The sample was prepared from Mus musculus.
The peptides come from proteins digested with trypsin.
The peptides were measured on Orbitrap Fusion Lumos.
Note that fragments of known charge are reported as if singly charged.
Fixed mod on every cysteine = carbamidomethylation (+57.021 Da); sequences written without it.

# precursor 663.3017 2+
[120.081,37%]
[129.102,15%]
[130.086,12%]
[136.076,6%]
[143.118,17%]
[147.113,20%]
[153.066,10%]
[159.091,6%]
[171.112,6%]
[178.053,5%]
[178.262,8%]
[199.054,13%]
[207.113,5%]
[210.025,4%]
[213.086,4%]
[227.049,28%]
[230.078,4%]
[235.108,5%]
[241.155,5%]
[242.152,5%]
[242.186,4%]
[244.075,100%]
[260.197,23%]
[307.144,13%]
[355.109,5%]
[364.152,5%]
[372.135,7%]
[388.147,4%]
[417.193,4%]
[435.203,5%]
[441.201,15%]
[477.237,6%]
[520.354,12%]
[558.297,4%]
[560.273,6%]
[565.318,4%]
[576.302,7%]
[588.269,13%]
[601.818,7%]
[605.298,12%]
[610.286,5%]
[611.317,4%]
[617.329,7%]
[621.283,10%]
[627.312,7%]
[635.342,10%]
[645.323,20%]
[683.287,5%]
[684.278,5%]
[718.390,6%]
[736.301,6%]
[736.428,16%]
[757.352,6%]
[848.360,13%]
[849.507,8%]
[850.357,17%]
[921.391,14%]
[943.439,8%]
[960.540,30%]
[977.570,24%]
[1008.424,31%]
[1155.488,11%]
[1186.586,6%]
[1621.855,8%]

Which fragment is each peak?
147.113 y1 +K
307.144 y2 +C
435.203 y3 +Q
621.283 y4 +W
736.301 y5 +D
850.357 y6 +N
921.391 y7 +A
1008.424 y8 +S
1155.488 y9 +F
171.112 b2 +GL
129.102 y1-H2O
130.086 y1-NH3
417.193 y3-H2O
143.118 a2
388.147 int SAND
120.081 F immonium
159.091 W immonium

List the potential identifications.
GLFSANDWQCK
Est. probability: 99%

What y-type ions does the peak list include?
y1, y2, y3, y4, y5, y6, y7, y8 and y9.

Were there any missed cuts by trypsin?
It has none.

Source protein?
Zinc finger Ran-binding domain-containing protein 2 (Zranb2, Q9R020), residues 62 to 72.